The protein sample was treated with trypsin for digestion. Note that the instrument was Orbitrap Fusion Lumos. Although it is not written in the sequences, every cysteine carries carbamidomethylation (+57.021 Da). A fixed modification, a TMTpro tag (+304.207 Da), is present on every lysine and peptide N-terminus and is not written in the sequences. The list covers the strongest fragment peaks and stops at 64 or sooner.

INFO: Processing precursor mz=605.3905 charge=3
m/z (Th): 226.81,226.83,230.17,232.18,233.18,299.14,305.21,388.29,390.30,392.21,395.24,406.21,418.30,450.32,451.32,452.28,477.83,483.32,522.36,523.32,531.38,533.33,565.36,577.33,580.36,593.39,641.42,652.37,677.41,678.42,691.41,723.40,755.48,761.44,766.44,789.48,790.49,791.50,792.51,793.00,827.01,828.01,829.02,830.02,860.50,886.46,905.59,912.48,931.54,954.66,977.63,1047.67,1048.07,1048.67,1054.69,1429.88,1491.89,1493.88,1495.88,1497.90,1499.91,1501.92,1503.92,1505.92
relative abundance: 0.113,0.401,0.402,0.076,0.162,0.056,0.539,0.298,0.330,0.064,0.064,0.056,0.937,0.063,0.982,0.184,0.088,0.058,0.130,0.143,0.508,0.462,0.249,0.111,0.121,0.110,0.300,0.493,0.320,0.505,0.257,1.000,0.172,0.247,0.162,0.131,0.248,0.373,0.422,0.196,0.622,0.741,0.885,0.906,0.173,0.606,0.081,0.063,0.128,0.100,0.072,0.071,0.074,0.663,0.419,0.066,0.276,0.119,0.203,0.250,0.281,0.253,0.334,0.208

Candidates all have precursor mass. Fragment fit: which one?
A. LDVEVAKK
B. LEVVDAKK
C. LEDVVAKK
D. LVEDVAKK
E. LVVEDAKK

(A)
For the b and y ions, the match counts are 9 for A, 6 for B, 7 for C, 7 for D and 6 for E.

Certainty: 0.99
Interpreted peaks:
305.21  intact tag
390.30  a1+
418.30  b1+
451.32  y1+
477.83  y3++
533.33  b2+
641.42  y6++
761.44  b4+
860.50  b5+
931.54  b6+
954.66  y3+